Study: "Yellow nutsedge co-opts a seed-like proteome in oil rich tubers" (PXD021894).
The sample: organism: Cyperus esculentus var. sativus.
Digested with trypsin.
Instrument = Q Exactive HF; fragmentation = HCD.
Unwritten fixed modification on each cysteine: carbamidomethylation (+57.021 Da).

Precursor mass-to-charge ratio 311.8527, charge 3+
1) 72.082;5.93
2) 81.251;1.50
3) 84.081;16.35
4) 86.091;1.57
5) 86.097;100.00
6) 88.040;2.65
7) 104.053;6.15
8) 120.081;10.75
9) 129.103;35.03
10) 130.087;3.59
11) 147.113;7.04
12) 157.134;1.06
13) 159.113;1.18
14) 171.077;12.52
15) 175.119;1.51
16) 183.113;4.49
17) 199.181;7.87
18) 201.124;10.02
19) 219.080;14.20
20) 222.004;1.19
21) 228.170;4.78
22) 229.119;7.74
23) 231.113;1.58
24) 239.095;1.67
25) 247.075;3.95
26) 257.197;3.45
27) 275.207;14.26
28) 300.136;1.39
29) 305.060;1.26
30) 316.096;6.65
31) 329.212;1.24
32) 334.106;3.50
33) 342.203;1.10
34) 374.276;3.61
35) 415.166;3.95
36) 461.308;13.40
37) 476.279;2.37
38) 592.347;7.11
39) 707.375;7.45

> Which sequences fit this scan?
LIDMSVKK (firm)

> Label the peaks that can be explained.
72.082,imm. V
84.081,imm. K-17
86.097,imm. L/I
88.040,imm. D
104.053,imm. M
129.103,y1-18
130.087,y1-17
147.113,y1
199.181,a2
201.124,ID-28 internal
219.080,MS internal
228.170,VK internal
229.119,ID internal
247.075,DM internal
257.197,y2-18
275.207,y2
316.096,DMS-18 internal
334.106,DMS internal
342.203,b3
374.276,y3
461.308,y4
592.347,y5
707.375,y6

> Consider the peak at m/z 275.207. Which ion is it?
m/z 275.207, ion y2, the last 2 residues (KK), charge 1+.

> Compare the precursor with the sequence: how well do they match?
Error in ppm: -0.2 (calculated m/z 311.8528).